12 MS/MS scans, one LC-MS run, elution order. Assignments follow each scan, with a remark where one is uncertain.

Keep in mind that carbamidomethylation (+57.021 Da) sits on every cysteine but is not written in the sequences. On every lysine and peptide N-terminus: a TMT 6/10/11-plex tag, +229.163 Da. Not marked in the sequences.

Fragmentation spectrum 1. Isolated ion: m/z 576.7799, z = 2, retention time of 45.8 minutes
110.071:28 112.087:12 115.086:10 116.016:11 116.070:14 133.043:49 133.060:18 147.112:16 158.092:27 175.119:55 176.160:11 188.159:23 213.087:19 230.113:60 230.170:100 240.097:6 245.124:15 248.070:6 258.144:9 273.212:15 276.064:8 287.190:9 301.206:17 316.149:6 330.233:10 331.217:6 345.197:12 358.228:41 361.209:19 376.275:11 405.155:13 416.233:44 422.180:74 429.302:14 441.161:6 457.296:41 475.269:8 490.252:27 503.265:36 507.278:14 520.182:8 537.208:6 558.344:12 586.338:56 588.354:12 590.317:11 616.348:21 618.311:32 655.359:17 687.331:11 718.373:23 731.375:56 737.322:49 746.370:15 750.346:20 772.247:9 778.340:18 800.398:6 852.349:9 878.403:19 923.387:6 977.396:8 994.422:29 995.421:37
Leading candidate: ADSLDCSR (prob. 99%)
Modifications: only the fixed ones
Precursor error: +0.8 ppm
Cleavages seen: 6 of 7
Ion assignments: {"y1": 175.12, "y3": 422.18, "y4": 537.21, "y6": 737.32, "y7": 852.35, "b1": 301.21, "b2": 416.23, "b3": 503.27, "b4": 616.35, "b5": 731.38, "y1-17": 158.09, "y2-17": 245.12, "y3-17": 405.16, "y4-17": 520.18, "a1": 273.21, "a3": 475.27, "a4": 588.35, "internal DSL": 316.15, "imm(R-17)": 112.09, "imm(C(cam))": 133.04, "intact tag": 230.17}

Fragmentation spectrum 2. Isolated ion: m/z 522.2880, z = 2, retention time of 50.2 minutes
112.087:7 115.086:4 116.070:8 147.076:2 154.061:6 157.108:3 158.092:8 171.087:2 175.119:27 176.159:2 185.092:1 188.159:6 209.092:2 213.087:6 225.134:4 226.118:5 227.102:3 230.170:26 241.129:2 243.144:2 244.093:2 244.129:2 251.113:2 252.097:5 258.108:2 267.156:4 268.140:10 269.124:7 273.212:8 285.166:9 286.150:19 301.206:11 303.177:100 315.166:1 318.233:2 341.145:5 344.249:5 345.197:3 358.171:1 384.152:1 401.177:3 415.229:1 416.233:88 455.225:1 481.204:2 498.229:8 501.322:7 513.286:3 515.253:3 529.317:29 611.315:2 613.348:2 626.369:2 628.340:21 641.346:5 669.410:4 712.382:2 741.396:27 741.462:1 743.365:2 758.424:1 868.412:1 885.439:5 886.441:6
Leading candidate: ADLPDQR (prob. 99%)
Modifications: only the fixed ones
Precursor error: +0.4 ppm
Cleavages seen: 6 of 6
Ion assignments: {"y1": 175.12, "y2": 303.18, "y4": 515.25, "y5": 628.34, "y6": 743.37, "b1": 301.21, "b2": 416.23, "b3": 529.32, "b4": 626.37, "b5": 741.40, "y1-18": 157.11, "y1-17": 158.09, "y2-18": 285.17, "y2-17": 286.15, "y3-17": 401.18, "y4-17": 498.23, "y5-17": 611.32, "a1": 273.21, "a3": 501.32, "precursor-18(2+)": 513.29, "internal PD-28": 185.09, "internal PD": 213.09, "internal DQ": 244.09, "internal PDQ": 341.15, "imm(R-17)": 112.09, "intact tag": 230.17}

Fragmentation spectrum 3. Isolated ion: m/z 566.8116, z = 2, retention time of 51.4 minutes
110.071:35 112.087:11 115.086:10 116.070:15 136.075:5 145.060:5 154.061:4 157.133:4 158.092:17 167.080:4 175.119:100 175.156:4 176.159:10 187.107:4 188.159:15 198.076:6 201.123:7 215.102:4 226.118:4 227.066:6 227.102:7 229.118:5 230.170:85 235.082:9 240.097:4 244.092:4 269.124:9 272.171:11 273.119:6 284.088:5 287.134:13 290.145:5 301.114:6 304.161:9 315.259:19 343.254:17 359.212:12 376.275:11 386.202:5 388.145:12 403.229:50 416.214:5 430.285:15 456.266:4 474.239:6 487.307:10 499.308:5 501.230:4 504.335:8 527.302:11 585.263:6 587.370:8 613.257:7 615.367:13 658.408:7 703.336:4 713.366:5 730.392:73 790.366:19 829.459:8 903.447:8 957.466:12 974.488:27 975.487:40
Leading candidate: LSGQDVER (prob. 99%)
Modifications: only the fixed ones
Precursor error: -0.0 ppm
Cleavages seen: 7 of 7
Ion assignments: {"y1": 175.12, "y2": 304.16, "y3": 403.23, "y6": 703.34, "y7": 790.37, "b1": 343.25, "b2": 430.29, "b3": 487.31, "b4": 615.37, "b5": 730.39, "b6": 829.46, "y1-17": 158.09, "y2-17": 287.13, "y3-17": 386.20, "y4-17": 501.23, "b5-17": 713.37, "a1": 315.26, "a4": 587.37, "internal SG": 145.06, "internal DV-28": 187.11, "internal VE-28": 201.12, "internal DV": 215.10, "internal VE": 229.12, "internal QD": 244.09, "internal SGQ": 273.12, "internal GQD": 301.11, "internal SGQD": 388.15, "imm(R-17)": 112.09, "intact tag": 230.17}

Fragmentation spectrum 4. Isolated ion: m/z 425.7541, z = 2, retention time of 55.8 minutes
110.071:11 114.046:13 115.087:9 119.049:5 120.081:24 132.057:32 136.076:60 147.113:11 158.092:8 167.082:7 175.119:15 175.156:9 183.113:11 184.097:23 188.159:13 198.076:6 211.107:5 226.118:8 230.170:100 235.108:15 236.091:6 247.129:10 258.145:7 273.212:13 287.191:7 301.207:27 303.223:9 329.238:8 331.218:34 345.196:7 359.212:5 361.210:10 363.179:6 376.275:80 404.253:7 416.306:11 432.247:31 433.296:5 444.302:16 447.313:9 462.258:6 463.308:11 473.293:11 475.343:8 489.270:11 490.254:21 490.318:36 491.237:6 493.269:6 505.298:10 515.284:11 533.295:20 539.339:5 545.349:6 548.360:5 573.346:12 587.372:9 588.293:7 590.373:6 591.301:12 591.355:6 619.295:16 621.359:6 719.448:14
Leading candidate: unknown

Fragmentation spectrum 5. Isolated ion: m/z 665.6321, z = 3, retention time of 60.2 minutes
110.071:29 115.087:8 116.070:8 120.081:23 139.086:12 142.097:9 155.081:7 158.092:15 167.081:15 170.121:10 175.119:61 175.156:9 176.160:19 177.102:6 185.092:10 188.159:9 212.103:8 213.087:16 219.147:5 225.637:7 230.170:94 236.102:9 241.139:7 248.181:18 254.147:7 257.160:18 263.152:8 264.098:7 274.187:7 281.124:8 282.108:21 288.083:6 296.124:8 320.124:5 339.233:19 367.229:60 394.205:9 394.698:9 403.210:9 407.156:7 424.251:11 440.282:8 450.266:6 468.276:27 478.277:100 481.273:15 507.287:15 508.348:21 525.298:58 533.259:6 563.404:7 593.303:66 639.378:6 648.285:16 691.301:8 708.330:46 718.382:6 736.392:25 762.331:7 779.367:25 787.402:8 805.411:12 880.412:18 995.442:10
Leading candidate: DGMDNETGTESMVSHR (prob. 90%)
Modifications: only the fixed ones
Precursor error: +3.6 ppm
Cleavages seen: 4 of 15
Ion assignments: {"y1": 175.12, "b3": 533.26, "b4": 648.29, "b5": 762.33, "y1-17": 158.09, "imm(H)": 110.07, "intact tag": 230.17}

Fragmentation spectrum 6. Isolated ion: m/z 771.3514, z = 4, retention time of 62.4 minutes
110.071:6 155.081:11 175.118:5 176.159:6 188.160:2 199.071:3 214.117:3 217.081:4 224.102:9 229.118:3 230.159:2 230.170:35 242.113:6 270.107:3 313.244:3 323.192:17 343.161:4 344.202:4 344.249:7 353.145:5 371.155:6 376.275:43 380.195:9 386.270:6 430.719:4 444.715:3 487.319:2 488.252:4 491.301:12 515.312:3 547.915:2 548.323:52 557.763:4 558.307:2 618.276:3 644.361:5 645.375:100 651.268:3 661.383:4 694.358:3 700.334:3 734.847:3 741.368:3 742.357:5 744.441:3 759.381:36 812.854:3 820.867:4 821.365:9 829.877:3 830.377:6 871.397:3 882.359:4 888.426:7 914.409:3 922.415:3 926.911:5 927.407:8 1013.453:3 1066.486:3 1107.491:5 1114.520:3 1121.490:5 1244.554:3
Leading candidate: REEDEPEERS(+79.97)GDETPGSEVPGDK (prob. 45%); REEDEPEERSGDET(+79.97)PGSEVPGDK (prob. 40%); REEDEPEERSGDETPGS(+79.97)EVPGDK (prob. 10%)
The site of the modification is ambiguous.
Ion assignments (best match): {"y1": 376.28, "y2": 491.30, "y3": 548.32, "y4": 645.38, "y4(2+)": 323.19, "y5": 744.44, "b1": 386.27, "b2": 515.31, "b3": 644.36, "b4": 759.38, "b4(2+)": 380.20, "b5": 888.43, "b5(2+)": 444.72, "b7": 1114.52, "b7(2+)": 557.76, "b9(2+)": 700.33, "b4-18": 741.37, "b4-17": 742.36, "b5-17": 871.40, "b10-98(2+)": 734.85, "b12-98(2+)": 820.87, "a2": 487.32, "internal PG": 155.08, "internal SE-18": 199.07, "internal SE": 217.08, "internal PGS-18": 224.10, "internal EV": 229.12, "internal PGS": 242.11, "internal PGD": 270.11, "internal TPGS": 343.16, "internal PGSE": 371.16, "intact tag": 230.17}

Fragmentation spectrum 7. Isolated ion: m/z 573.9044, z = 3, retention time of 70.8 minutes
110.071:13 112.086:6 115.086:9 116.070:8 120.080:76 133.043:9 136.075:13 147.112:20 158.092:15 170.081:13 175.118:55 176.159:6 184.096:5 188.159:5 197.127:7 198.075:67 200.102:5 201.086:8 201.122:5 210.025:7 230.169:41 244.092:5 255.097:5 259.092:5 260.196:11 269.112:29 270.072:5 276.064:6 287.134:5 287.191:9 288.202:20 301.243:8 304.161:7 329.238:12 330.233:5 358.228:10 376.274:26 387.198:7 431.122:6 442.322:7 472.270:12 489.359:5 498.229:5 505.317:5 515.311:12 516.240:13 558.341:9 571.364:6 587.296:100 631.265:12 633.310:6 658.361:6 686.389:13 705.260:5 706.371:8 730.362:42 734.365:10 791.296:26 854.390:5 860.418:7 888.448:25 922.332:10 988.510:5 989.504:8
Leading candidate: GANDFM(+15.99)CDEMER (prob. 70%); GANDFMCDEM(+15.99)ER (prob. 25%)
The site of the modification is ambiguous.
Ion assignments (best match): {"y1": 175.12, "y2": 304.16, "b1": 287.19, "b2": 358.23, "b3": 472.27, "b4": 587.30, "b5": 734.37, "y1-17": 158.09, "y2-17": 287.13, "y7-64": 922.33, "a2": 330.23, "a5": 706.37, "imm(R-17)": 112.09, "imm(F)": 120.08, "imm(C(cam))": 133.04, "intact tag": 230.17}

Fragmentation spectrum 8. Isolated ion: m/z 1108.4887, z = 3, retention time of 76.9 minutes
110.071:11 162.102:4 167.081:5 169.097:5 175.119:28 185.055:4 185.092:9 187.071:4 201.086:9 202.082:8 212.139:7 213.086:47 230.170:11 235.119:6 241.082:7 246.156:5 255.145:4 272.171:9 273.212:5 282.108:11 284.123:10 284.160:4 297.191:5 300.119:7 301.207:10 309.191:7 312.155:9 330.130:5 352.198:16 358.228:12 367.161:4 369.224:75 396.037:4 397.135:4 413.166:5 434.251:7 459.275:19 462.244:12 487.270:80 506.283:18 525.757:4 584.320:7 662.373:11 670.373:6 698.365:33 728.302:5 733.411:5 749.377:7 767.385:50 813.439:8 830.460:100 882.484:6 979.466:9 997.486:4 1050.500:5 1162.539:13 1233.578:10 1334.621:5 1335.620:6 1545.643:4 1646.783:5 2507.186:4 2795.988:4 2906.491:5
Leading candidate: AGEPNS(+79.97)PDAEEANSPDVTAGCDPAGVHPPR (prob. 99%)
Modifications: phosphorylation on S6
Precursor error: +1.3 ppm
Cleavages seen: 15 of 29
Ion assignments: {"y1": 175.12, "y2": 272.17, "y3": 369.22, "y4": 506.28, "y6": 662.37, "y7": 733.41, "y8": 830.46, "y11": 1162.54, "y12": 1233.58, "y13": 1334.62, "b1": 301.21, "b2": 358.23, "b3": 487.27, "b4": 584.32, "b5": 698.37, "y2-17": 255.15, "y3-17": 352.20, "y8-17": 813.44, "b6-98": 767.39, "b8-98": 979.47, "b9-98": 1050.50, "a1": 273.21, "a3": 459.28, "a5": 670.37, "internal SP-18": 167.08, "internal PA": 169.10, "internal SP": 185.09, "internal GE": 187.07, "internal AE": 201.09, "internal NS": 202.08, "internal PD": 213.09, "internal HP": 235.12, "internal SPD-18": 282.11, "internal GEP": 284.12, "internal SPD": 300.12, "internal PDV": 312.16, "internal AEE": 330.13, "internal PDAE": 413.17, "internal PAGVH": 462.24, "imm(H)": 110.07, "intact tag": 230.17, "y13 isotope": 1335.62}

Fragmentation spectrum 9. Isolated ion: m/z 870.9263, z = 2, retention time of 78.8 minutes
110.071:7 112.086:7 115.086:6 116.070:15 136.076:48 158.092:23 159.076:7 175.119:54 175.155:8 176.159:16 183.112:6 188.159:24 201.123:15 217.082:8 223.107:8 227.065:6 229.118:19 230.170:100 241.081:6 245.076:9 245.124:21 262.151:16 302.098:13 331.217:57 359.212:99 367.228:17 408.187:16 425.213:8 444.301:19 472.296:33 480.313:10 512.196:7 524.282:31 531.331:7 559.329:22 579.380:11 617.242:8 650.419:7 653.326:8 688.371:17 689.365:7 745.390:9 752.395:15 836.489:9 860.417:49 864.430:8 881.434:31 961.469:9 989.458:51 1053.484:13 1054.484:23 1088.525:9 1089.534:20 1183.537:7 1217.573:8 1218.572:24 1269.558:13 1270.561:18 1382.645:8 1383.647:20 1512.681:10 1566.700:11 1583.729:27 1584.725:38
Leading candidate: EISEGDEVEVYSR (prob. 99%)
Modifications: only the fixed ones
Precursor error: -2.1 ppm
Cleavages seen: 12 of 12
Ion assignments: {"y1": 175.12, "y2": 262.15, "y3": 425.21, "y4": 524.28, "y5": 653.33, "y6": 752.40, "y7": 881.43, "y9": 1053.48, "y11": 1269.56, "y12": 1382.65, "b1": 359.21, "b2": 472.30, "b3": 559.33, "b4": 688.37, "b5": 745.39, "b6": 860.42, "b7": 989.46, "b8": 1088.53, "b9": 1217.57, "y1-17": 158.09, "y2-17": 245.12, "y3-17": 408.19, "a1": 331.22, "a2": 444.30, "a3": 531.33, "a7": 961.47, "internal IS-18": 183.11, "internal IS": 201.12, "internal SE": 217.08, "internal DE-18": 227.07, "internal EV": 229.12, "internal DE": 245.08, "internal EGD": 302.10, "imm(R-17)": 112.09, "imm(Y)": 136.08, "intact tag": 230.17, "y11 isotope": 1270.56}

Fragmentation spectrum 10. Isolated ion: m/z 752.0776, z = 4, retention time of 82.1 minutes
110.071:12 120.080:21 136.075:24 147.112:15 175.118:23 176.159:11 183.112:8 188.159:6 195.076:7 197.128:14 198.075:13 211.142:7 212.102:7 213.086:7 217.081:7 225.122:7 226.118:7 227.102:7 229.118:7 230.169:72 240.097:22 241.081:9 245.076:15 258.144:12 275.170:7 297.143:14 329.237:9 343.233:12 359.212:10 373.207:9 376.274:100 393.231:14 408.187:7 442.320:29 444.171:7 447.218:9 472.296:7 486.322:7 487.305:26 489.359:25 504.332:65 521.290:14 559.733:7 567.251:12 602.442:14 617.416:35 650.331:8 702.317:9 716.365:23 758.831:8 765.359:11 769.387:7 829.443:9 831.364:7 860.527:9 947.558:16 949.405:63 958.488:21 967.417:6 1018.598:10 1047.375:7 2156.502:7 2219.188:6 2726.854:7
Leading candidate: YQEDS(+79.97)DPERS(+79.97)DYEEQQLQK (prob. 45%); YQEDS(+79.97)DPERSDY(+79.97)EEQQLQK (prob. 25%); YQEDSDPERS(+79.97)DY(+79.97)EEQQLQK (prob. 20%)
The site of the modification is ambiguous.
Ion assignments (best match): {"y1": 376.27, "y2": 504.33, "y3": 617.42, "b1": 393.23, "b2": 521.29, "b3": 650.33, "b4": 765.36, "b6": 1047.38, "y2-18": 486.32, "y2-17": 487.31, "b6-98": 949.41, "imm(Y)": 136.08, "intact tag": 230.17}

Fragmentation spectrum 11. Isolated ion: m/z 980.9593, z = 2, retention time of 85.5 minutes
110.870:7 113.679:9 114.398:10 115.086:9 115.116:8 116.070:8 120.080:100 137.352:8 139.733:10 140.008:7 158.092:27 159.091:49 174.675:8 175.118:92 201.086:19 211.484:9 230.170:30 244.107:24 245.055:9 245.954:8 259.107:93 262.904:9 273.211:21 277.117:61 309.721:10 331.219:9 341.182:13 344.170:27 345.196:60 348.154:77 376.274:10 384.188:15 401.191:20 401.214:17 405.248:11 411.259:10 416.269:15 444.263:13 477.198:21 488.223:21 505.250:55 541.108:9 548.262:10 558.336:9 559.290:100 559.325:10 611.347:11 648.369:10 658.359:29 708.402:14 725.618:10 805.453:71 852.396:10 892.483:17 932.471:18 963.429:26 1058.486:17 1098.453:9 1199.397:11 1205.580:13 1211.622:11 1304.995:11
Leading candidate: DVDVS(+79.97)EDSPPPLPER (prob. 85%); DVDVSEDS(+79.97)PPPLPER (prob. 10%)
The site of the modification is ambiguous.
Modifications: phosphorylation on S5
Precursor error: +0.6 ppm
Cleavages seen: 10 of 14
Ion assignments (best match): {"y1": 175.12, "y3": 401.21, "y5": 611.35, "y6": 708.40, "y7": 805.45, "y8": 892.48, "b1": 345.20, "b2": 444.26, "b3": 559.29, "b4": 658.36, "y1-17": 158.09, "y3-17": 384.19, "y11-98": 1205.58, "b8-98": 1058.49, "a2": 416.27, "internal PPPL": 405.25, "intact tag": 230.17}

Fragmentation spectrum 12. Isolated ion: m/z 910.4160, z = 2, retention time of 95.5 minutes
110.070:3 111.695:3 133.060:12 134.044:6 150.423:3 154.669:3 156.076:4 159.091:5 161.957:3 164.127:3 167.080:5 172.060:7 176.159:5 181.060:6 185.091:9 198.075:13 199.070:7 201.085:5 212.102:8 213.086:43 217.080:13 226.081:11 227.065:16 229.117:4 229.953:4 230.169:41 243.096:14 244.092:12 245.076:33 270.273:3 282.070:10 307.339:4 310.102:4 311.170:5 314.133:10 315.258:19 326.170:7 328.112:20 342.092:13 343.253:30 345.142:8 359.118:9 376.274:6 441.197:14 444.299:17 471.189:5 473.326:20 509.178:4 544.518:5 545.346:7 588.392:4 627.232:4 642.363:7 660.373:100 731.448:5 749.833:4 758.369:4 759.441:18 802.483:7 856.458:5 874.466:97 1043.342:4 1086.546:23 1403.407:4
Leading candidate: LTTDVDPDLDQDED (prob. 99%)
Modifications: only the fixed ones
Precursor error: -1.9 ppm
Cleavages seen: 8 of 13
Ion assignments: {"y1": 134.04, "b1": 343.25, "b2": 444.30, "b3": 545.35, "b4": 660.37, "b5": 759.44, "b6": 874.47, "b8": 1086.55, "y2-18": 245.08, "b4-18": 642.36, "b6-18": 856.46, "a1": 315.26, "a5": 731.45, "internal DP-28": 185.09, "internal TD-18": 199.07, "internal DP": 213.09, "internal TD": 217.08, "internal DL": 229.12, "internal DQ": 244.09, "internal PDL": 326.17, "internal DPD": 328.11, "internal DQD": 359.12, "internal DPDL": 441.20, "intact tag": 230.17}

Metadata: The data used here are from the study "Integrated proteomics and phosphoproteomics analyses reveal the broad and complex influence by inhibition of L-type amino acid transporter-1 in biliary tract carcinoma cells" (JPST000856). Sample source (organism): Homo sapiens. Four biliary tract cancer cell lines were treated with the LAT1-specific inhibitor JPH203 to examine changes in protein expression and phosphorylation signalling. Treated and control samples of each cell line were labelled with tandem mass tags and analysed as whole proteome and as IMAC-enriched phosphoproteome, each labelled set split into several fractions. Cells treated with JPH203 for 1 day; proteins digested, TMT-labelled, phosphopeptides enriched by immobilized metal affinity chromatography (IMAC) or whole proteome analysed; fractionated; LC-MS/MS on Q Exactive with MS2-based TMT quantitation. Sample details: strain: KKU-100; material: biliary tract cancer cells; extract: whole proteome. Protein digestion was performed with trypsin. Instrument used: Q Exactive.